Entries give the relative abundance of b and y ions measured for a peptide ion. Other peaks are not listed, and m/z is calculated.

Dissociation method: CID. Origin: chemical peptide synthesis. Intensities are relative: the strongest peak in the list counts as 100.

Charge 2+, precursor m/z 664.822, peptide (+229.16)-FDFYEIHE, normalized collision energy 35
- m=285.119 i=28 "y2"
- m=377.239 i=1 "b1"
- m=398.203 i=12 "y3"
- m=476.706 i=2 "y7^2"
- m=492.266 i=16 "b2"
- m=527.246 i=2 "y4"
- m=591.295 i=70 "b7^2"
- m=639.334 i=6 "b3"
- m=690.309 i=2 "y5"
- m=802.397 i=8 "b4"
- m=837.378 i=8 "y6"
- m=931.440 i=62 "b5"
- m=952.405 i=1 "y7"
- m=1044.524 i=100 "b6"

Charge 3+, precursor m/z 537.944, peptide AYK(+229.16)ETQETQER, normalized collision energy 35
- m=175.119 i=13 "y1"
- m=235.108 i=9 "b2"
- m=267.138 i=2 "y4^2"
- m=296.686 i=19 "b3^2"
- m=304.162 i=19 "y2"
- m=331.659 i=4 "y5^2"
- m=361.208 i=15 "b4^2"
- m=395.688 i=30 "y6^2"
- m=411.732 i=56 "b5^2"
- m=432.220 i=37 "y3"
- m=446.212 i=59 "y7^2"
- m=475.761 i=63 "b6^2"
- m=510.733 i=28 "y8^2"
- m=533.268 i=43 "y4"
- m=590.806 i=15 "b8^2"
- m=592.366 i=19 "b3"
- m=654.835 i=4 "b9^2"
- m=662.310 i=91 "y5"
- m=689.362 i=83 "y9^2"
- m=719.357 i=11 "b10^2"
- m=721.408 i=35 "b4"
- m=770.894 i=4 "y10^2"
- m=790.369 i=100 "y6"
- m=822.456 i=17 "b5"
- m=891.417 i=24 "y7"
- m=950.514 i=4 "b6"
- m=1020.459 i=6 "y8"

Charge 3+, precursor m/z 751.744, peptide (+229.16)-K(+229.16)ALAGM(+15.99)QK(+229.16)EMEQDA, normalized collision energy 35
- m=329.736 i=3 "b2^2"
- m=386.278 i=7 "b3^2"
- m=421.797 i=7 "b4^2"
- m=450.308 i=3 "b5^2"
- m=587.428 i=3 "b1"
- m=658.465 i=10 "b2"
- m=677.813 i=3 "y9^2"
- m=722.266 i=100 "y6"
- m=766.484 i=3 "b8^2"
- m=831.005 i=7 "b9^2"
- m=896.525 i=7 "b10^2"
- m=961.046 i=13 "b11^2"

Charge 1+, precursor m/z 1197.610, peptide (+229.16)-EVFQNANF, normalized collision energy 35
- m=359.213 i=12 "b1"
- m=458.281 i=30 "b2"
- m=593.268 i=1 "y5"
- m=605.350 i=37 "b3"
- m=733.408 i=54 "b4"
- m=740.336 i=1 "y6"
- m=839.405 i=2 "y7"
- m=847.451 i=83 "b5"
- m=918.488 i=98 "b6"
- m=1032.531 i=100 "b7"

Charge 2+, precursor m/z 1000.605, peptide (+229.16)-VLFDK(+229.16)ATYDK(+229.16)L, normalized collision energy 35
- m=329.239 i=8 "b1"
- m=442.323 i=10 "b2"
- m=489.360 i=77 "y2"
- m=566.860 i=1 "b6^2"
- m=589.391 i=6 "b3"
- m=604.387 i=8 "y3"
- m=617.384 i=1 "b7^2"
- m=648.900 i=100 "y7^2"
- m=698.916 i=2 "b8^2"
- m=704.418 i=59 "b4"
- m=706.414 i=4 "y8^2"
- m=756.429 i=36 "b9^2"
- m=767.450 i=9 "y4"
- m=779.948 i=6 "y9^2"
- m=836.490 i=27 "y10^2"
- m=868.498 i=14 "y5"
- m=935.058 i=47 "b10^2"
- m=939.535 i=15 "y6"
- m=1061.676 i=12 "b5"
- m=1132.713 i=11 "b6"
- m=1233.761 i=6 "b7"
- m=1296.793 i=51 "y7"
- m=1396.824 i=6 "b8"
- m=1411.820 i=10 "y8"
- m=1511.851 i=92 "b9"
- m=1558.888 i=11 "y9"
- m=1671.972 i=12 "y10"

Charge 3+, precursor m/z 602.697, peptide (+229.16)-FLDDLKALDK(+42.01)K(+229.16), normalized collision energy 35
- m=273.694 i=2 "y2^2"
- m=331.208 i=6 "y3^2"
- m=376.276 i=47 "y1"
- m=377.239 i=8 "b1"
- m=387.750 i=10 "y4^2"
- m=423.268 i=6 "y5^2"
- m=481.281 i=13 "b6^2"
- m=487.316 i=1 "y6^2"
- m=490.323 i=4 "b2"
- m=516.800 i=51 "b7^2"
- m=543.858 i=1 "y7^2"
- m=546.381 i=37 "y2"
- m=573.342 i=62 "b8^2"
- m=630.855 i=9 "b9^2"
- m=658.885 i=13 "y9^2"
- m=661.408 i=100 "y3"
- m=715.908 i=29 "b10^2"
- m=720.377 i=2 "b4"
- m=774.492 i=26 "y4"
- m=845.529 i=15 "y5"
- m=961.556 i=4 "b6"
- m=1032.593 i=6 "b7"
- m=1145.677 i=2 "b8"